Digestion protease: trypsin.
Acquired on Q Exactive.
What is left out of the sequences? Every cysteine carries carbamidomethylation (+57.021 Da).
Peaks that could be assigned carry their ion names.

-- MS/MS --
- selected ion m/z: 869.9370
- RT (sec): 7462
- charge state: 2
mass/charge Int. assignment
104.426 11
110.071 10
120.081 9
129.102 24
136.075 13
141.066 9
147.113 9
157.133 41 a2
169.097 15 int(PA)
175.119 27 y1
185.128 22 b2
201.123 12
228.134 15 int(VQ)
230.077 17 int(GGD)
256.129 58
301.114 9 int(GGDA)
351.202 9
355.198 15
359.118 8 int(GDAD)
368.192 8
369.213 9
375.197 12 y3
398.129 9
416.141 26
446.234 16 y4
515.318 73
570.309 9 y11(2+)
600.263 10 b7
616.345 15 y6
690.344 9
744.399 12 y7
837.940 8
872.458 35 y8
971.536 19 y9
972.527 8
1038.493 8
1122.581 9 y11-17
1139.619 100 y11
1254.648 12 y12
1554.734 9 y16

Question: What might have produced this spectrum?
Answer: ALGGDADPAVQQGLAAQ[+0.9840]R
Certainty: confident, 98%